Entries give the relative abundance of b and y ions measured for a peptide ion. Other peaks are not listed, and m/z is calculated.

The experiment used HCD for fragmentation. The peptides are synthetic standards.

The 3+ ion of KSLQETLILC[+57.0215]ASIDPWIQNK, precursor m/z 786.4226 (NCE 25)
mass=1331.641, height=89 y(11)
mass=1257.687, height=53 b(11)
mass=1186.650, height=63 b(10)
mass=1171.611, height=110 y(10)
mass=1100.573, height=213 y(9)
mass=1026.619, height=243 b(9)
mass=1013.541, height=160 y(8)
mass=913.535, height=376 b(8)
mass=900.457, height=449 y(7)
mass=800.451, height=144 b(7)
mass=786.919, height=999 b(14)^2+
mass=785.430, height=459 y(6)
mass=672.863, height=99 b(12)^2+
mass=666.324, height=52 y(11)^2+
mass=629.347, height=69 b(11)^2+
mass=593.829, height=78 b(10)^2+
mass=586.320, height=44 b(5)
mass=586.309, height=44 y(10)^2+
mass=550.790, height=43 y(9)^2+
mass=513.813, height=57 b(9)^2+
mass=502.298, height=100 y(4)
mass=457.277, height=120 b(4)
mass=457.271, height=120 b(8)^2+
mass=393.219, height=123 y(6)^2+
mass=389.214, height=124 y(3)
mass=261.156, height=80 y(2)
mass=147.113, height=51 y(1)

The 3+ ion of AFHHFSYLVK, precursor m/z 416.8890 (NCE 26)
mass=1003.478, height=115 b(8)
mass=893.488, height=228 y(7)
mass=890.394, height=145 b(7)
mass=756.429, height=197 y(6)
mass=727.331, height=59 b(6)
mass=640.299, height=31 b(5)
mass=609.361, height=228 y(5)
mass=589.311, height=311 y(9)^2+
mass=551.777, height=8 b(9)^2+
mass=522.329, height=155 y(4)
mass=515.777, height=999 y(8)^2+
mass=502.243, height=131 b(8)^2+
mass=493.231, height=144 b(4)
mass=447.248, height=292 y(7)^2+
mass=445.701, height=125 b(7)^2+
mass=378.718, height=45 y(6)^2+
mass=364.169, height=123 b(6)^2+
mass=359.265, height=90 y(3)
mass=356.172, height=104 b(3)
mass=320.653, height=55 b(5)^2+
mass=247.119, height=44 b(4)^2+
mass=246.181, height=170 y(2)
mass=219.113, height=87 b(2)
mass=147.113, height=308 y(1)

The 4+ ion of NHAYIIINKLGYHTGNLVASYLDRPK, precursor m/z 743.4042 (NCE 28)
mass=1090.584, height=106 b(20)^2+
mass=1073.574, height=119 y(19)^2+
mass=1048.579, height=200 y(9)
mass=962.015, height=189 b(17)^2+
mass=952.505, height=201 y(17)^2+
mass=949.510, height=999 y(8)
mass=907.169, height=307 y(24)^3+
mass=905.473, height=259 b(16)^2+
mass=895.963, height=187 y(16)^2+
mass=883.490, height=97 y(23)^3+
mass=878.473, height=722 y(7)
mass=848.452, height=70 b(15)^2+
mass=791.441, height=287 y(6)
mass=785.920, height=99 y(14)^2+
mass=769.417, height=73 b(13)^2+
mass=712.378, height=408 b(6)
mass=641.679, height=266 b(17)^3+
mass=638.356, height=115 y(11)^2+
mass=635.339, height=98 y(17)^3+
mass=628.378, height=381 y(5)
mass=603.985, height=369 b(16)^3+
mass=599.294, height=321 b(5)
mass=524.793, height=61 y(9)^2+
mass=515.294, height=214 y(4)
mass=486.210, height=164 b(4)
mass=475.259, height=93 y(8)^2+
mass=439.740, height=125 y(7)^2+
mass=400.267, height=205 y(3)
mass=396.224, height=108 y(6)^2+
mass=323.146, height=306 b(3)
mass=300.150, height=53 b(5)^2+
mass=252.109, height=609 b(2)
mass=244.166, height=85 y(2)
mass=147.113, height=199 y(1)

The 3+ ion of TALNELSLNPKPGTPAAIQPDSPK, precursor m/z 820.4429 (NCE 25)
mass=1436.774, height=50 b(14)
mass=1278.669, height=435 y(13)
mass=1144.118, height=335 y(22)^2+
mass=1087.576, height=739 y(21)^2+
mass=1030.555, height=444 y(20)^2+
mass=1023.547, height=311 y(10)
mass=966.033, height=699 y(19)^2+
mass=956.505, height=94 b(9)
mass=926.494, height=79 y(9)
mass=909.491, height=999 y(18)^2+
mass=865.975, height=298 y(17)^2+
mass=855.457, height=136 y(8)
mass=809.433, height=428 y(16)^2+
mass=784.420, height=192 y(7)
mass=752.412, height=603 y(15)^2+
mass=729.378, height=40 b(7)
mass=703.886, height=96 y(14)^2+
mass=671.336, height=158 y(6)
mass=642.346, height=134 b(6)
mass=639.838, height=216 y(13)^2+
mass=562.801, height=41 y(11)^2+
mass=543.277, height=303 y(5)
mass=529.262, height=254 b(5)
mass=512.277, height=404 y(10)^2+
mass=400.219, height=121 b(4)
mass=331.198, height=85 y(3)
mass=286.176, height=219 b(3)
mass=244.166, height=92 y(2)
mass=173.092, height=512 b(2)

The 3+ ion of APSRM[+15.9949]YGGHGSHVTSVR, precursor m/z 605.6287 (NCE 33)
mass=842.448, height=861 y(8)
mass=836.372, height=242 b(8)
mass=785.426, height=413 y(7)
mass=698.394, height=502 y(6)
mass=677.309, height=125 b(13)^2+
mass=627.775, height=296 b(12)^2+
mass=561.336, height=999 y(5)
mass=559.246, height=240 b(11)^2+
mass=547.279, height=89 y(11)^2+
mass=515.730, height=223 b(10)^2+
mass=490.257, height=205 y(9)^2+
mass=487.219, height=289 b(9)^2+
mass=462.267, height=945 y(4)
mass=421.728, height=570 y(8)^2+
mass=393.217, height=89 y(7)^2+
mass=361.219, height=205 y(3)
mass=349.701, height=464 y(6)^2+
mass=175.119, height=586 y(1)
mass=169.097, height=75 b(2)

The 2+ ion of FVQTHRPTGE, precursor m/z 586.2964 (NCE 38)
mass=1024.532, height=85 b(9)
mass=1024.517, height=85 y(9)
mass=925.449, height=999 y(8)
mass=797.390, height=999 y(7)
mass=769.410, height=81 b(6)
mass=696.342, height=690 y(6)
mass=613.309, height=15 b(5)
mass=559.283, height=509 y(5)
mass=512.770, height=205 b(9)^2+
mass=512.762, height=205 y(9)^2+
mass=484.259, height=9 b(8)^2+
mass=476.250, height=24 b(4)
mass=463.228, height=115 y(8)^2+
mass=403.182, height=368 y(4)
mass=399.199, height=174 y(7)^2+
mass=375.203, height=150 b(3)
mass=348.675, height=225 y(6)^2+
mass=306.130, height=87 y(3)
mass=247.144, height=397 b(2)
mass=205.082, height=83 y(2)
mass=148.060, height=104 y(1)

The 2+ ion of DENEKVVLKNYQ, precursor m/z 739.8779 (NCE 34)
mass=1332.679, height=31 b(11)
mass=1234.679, height=35 y(10)
mass=1169.616, height=81 b(10)
mass=1120.636, height=51 y(9)
mass=1055.573, height=104 b(9)
mass=991.594, height=259 y(8)
mass=927.478, height=378 b(8)
mass=863.499, height=338 y(7)
mass=814.394, height=624 b(7)
mass=764.430, height=499 y(6)
mass=715.326, height=947 b(6)
mass=682.364, height=101 y(11)^2+
mass=666.843, height=215 b(11)^2+
mass=665.362, height=569 y(5)
mass=617.843, height=161 y(10)^2+
mass=616.257, height=243 b(5)
mass=585.312, height=433 b(10)^2+
mass=560.822, height=41 y(9)^2+
mass=552.278, height=777 y(4)
mass=528.290, height=41 b(9)^2+
mass=496.300, height=88 y(8)^2+
mass=488.162, height=699 b(4)
mass=424.183, height=240 y(3)
mass=359.120, height=649 b(3)
mass=310.140, height=967 y(2)
mass=245.077, height=804 b(2)
mass=147.076, height=999 y(1)

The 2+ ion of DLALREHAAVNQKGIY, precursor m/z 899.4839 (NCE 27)
mass=1318.686, height=70 b(12)
mass=1190.628, height=104 b(11)
mass=1100.585, height=23 y(10)
mass=1076.585, height=236 b(10)
mass=977.516, height=132 b(9)
mass=963.526, height=49 y(9)
mass=906.479, height=137 b(8)
mass=892.489, height=57 y(8)
mass=841.970, height=151 y(15)^2+
mass=835.442, height=139 b(7)
mass=821.452, height=33 y(7)
mass=808.947, height=999 b(15)^2+
mass=785.428, height=38 y(14)^2+
mass=752.405, height=794 b(14)^2+
mass=749.910, height=33 y(13)^2+
mass=723.894, height=583 b(13)^2+
mass=722.383, height=110 y(6)
mass=698.383, height=55 b(6)
mass=659.847, height=194 b(12)^2+
mass=608.340, height=39 y(5)
mass=595.817, height=88 b(11)^2+
mass=569.341, height=42 b(5)
mass=538.796, height=59 b(10)^2+
mass=489.262, height=57 b(9)^2+
mass=480.282, height=145 y(4)
mass=453.743, height=24 b(8)^2+
mass=300.155, height=18 b(3)
mass=229.118, height=19 b(2)

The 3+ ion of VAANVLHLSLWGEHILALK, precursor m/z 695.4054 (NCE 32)
mass=1629.948, height=19 y(14)
mass=1516.863, height=72 y(13)
mass=1390.748, height=46 b(13)
mass=1379.805, height=165 y(12)
mass=1266.720, height=281 y(11)
mass=1261.705, height=11 b(12)
mass=1204.684, height=19 b(11)
mass=1179.688, height=84 y(10)
mass=1066.604, height=264 y(9)
mass=1018.604, height=59 b(10)
mass=993.070, height=204 y(18)^2+
mass=969.552, height=13 b(18)^2+
mass=957.552, height=302 y(17)^2+
mass=922.033, height=123 y(16)^2+
mass=913.010, height=97 b(17)^2+
mass=905.520, height=97 b(9)
mass=880.525, height=427 y(8)
mass=877.491, height=76 b(16)^2+
mass=865.012, height=66 y(15)^2+
mass=823.504, height=38 y(7)
mass=820.949, height=120 b(15)^2+
mass=818.488, height=71 b(8)
mass=815.477, height=216 y(14)^2+
mass=764.407, height=183 b(14)^2+
mass=758.935, height=405 y(13)^2+
mass=705.404, height=95 b(7)
mass=694.461, height=205 y(6)
mass=690.406, height=114 y(12)^2+
mass=633.864, height=59 y(11)^2+
mass=631.356, height=34 b(12)^2+
mass=602.846, height=12 b(11)^2+
mass=590.348, height=47 y(10)^2+
mass=568.345, height=42 b(6)
mass=557.402, height=171 y(5)
mass=533.806, height=175 y(9)^2+
mass=455.261, height=139 b(5)
mass=453.264, height=29 b(9)^2+
mass=444.318, height=331 y(4)
mass=440.766, height=122 y(8)^2+
mass=412.255, height=20 y(7)^2+
mass=409.748, height=11 b(8)^2+
mass=356.193, height=421 b(4)
mass=353.206, height=45 b(7)^2+
mass=347.734, height=178 y(6)^2+
mass=331.234, height=267 y(3)
mass=260.197, height=211 y(2)
mass=242.150, height=176 b(3)
mass=171.113, height=999 b(2)
mass=147.113, height=392 y(1)

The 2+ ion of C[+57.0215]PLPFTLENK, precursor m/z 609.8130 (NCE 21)
mass=1072.513, height=34 b(9)
mass=1058.588, height=25 y(9)
mass=961.535, height=160 y(8)
mass=958.470, height=137 b(8)
mass=848.451, height=999 y(7)
mass=829.428, height=27 b(7)
mass=751.398, height=50 y(6)
mass=716.344, height=19 b(6)
mass=615.296, height=26 b(5)
mass=604.330, height=63 y(5)
mass=529.798, height=90 y(9)^2+
mass=503.282, height=34 y(4)
mass=481.271, height=325 y(8)^2+
mass=468.228, height=7 b(4)
mass=424.729, height=144 y(7)^2+
mass=390.198, height=42 y(3)
mass=371.175, height=850 b(3)
mass=261.156, height=169 y(2)
mass=258.091, height=105 b(2)
mass=147.113, height=33 y(1)

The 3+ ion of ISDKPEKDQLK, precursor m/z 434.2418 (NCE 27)
mass=1041.521, height=17 b(9)
mass=857.473, height=132 y(7)
mass=760.420, height=11 y(6)
mass=631.377, height=8 y(5)
mass=594.317, height=999 y(10)^2+
mass=550.801, height=111 y(9)^2+
mass=503.282, height=18 y(4)
mass=493.287, height=111 y(8)^2+
mass=429.240, height=32 y(7)^2+
mass=388.255, height=12 y(3)
mass=260.197, height=10 y(2)
mass=201.123, height=32 b(2)
mass=147.113, height=28 y(1)

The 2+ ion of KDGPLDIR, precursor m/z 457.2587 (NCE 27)
mass=785.415, height=425 y(7)
mass=739.398, height=8 b(7)
mass=670.388, height=386 y(6)
mass=626.314, height=440 b(6)
mass=613.367, height=58 y(5)
mass=516.314, height=11 y(4)
mass=511.287, height=9 b(5)
mass=403.230, height=24 y(3)
mass=398.203, height=7 b(4)
mass=370.203, height=1 b(7)^2+
mass=335.698, height=10 y(6)^2+
mass=307.187, height=12 y(5)^2+
mass=301.151, height=17 b(3)
mass=288.203, height=999 y(2)
mass=244.129, height=69 b(2)
mass=175.119, height=47 y(1)

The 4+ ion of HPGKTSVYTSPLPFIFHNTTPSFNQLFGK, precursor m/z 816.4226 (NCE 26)
mass=1637.807, height=18 y(14)
mass=1490.739, height=49 y(13)
mass=1353.680, height=85 y(12)
mass=1279.147, height=80 b(23)^2+
mass=1278.650, height=49 y(22)^2+
mass=1268.663, height=59 b(12)
mass=1239.637, height=74 y(11)
mass=1197.118, height=151 y(21)^2+
mass=1146.594, height=219 y(20)^2+
mass=1138.589, height=126 y(10)
mass=1113.571, height=52 b(20)^2+
mass=1103.078, height=671 y(19)^2+
mass=1058.526, height=132 b(10)
mass=1054.552, height=76 y(18)^2+
mass=1042.541, height=140 y(28)^3+
mass=1037.542, height=434 y(9)
mass=1020.519, height=64 b(27)^3+
mass=998.010, height=999 y(17)^2+
mass=971.496, height=77 b(26)^3+
mass=971.495, height=77 b(9)
mass=949.483, height=53 y(16)^2+
mass=940.489, height=81 y(8)
mass=933.801, height=18 b(25)^3+
mass=886.972, height=23 b(16)^2+
mass=875.949, height=60 y(15)^2+
mass=870.447, height=101 b(8)
mass=853.457, height=72 y(7)
mass=819.407, height=64 y(14)^2+
mass=813.438, height=48 b(15)^2+
mass=798.414, height=51 y(21)^3+
mass=764.732, height=47 y(20)^3+
mass=756.896, height=23 b(14)^2+
mass=745.873, height=75 y(13)^2+
mass=742.716, height=24 b(20)^3+
mass=735.721, height=61 y(19)^3+
mass=709.034, height=27 b(19)^3+
mass=707.383, height=104 b(7)
mass=706.388, height=52 y(6)
mass=703.370, height=26 y(18)^3+
mass=683.362, height=40 b(13)^2+
mass=677.344, height=18 y(12)^2+
mass=675.351, height=39 b(18)^3+
mass=665.676, height=115 y(17)^3+
mass=637.337, height=24 b(17)^3+
mass=634.835, height=234 b(12)^2+
mass=608.315, height=44 b(6)
mass=592.345, height=40 y(5)
mass=584.302, height=16 y(15)^3+
mass=578.293, height=117 b(11)^2+
mass=569.798, height=90 y(10)^2+
mass=529.767, height=287 b(10)^2+
mass=519.274, height=143 y(9)^2+
mass=486.251, height=87 b(9)^2+
mass=464.287, height=53 y(4)
mass=435.727, height=54 b(8)^2+
mass=427.232, height=34 y(7)^2+
mass=354.195, height=36 b(7)^2+
mass=351.203, height=163 y(3)
mass=235.119, height=290 b(2)
mass=204.134, height=96 y(2)
mass=147.113, height=31 y(1)

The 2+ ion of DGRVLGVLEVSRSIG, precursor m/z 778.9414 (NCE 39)
mass=1228.726, height=130 y(12)
mass=1129.658, height=262 y(11)
mass=1125.626, height=36 b(11)
mass=1038.594, height=56 b(10)
mass=1016.573, height=356 y(10)
mass=959.552, height=57 y(9)
mass=939.526, height=307 b(9)
mass=860.484, height=169 y(8)
mass=810.483, height=133 b(8)
mass=747.400, height=88 y(7)
mass=741.425, height=39 b(14)^2+
mass=721.428, height=999 y(14)^2+
mass=697.399, height=153 b(7)
mass=692.917, height=45 y(13)^2+
mass=684.883, height=69 b(13)^2+
mass=641.367, height=131 b(12)^2+
mass=618.357, height=202 y(6)
mass=598.331, height=39 b(6)
mass=541.309, height=48 b(5)
mass=519.289, height=76 y(5)
mass=470.267, height=37 b(9)^2+
mass=432.257, height=44 y(4)
mass=428.225, height=44 b(4)
mass=405.745, height=16 b(8)^2+
mass=329.157, height=268 b(3)
mass=189.123, height=40 y(2)
mass=173.056, height=74 b(2)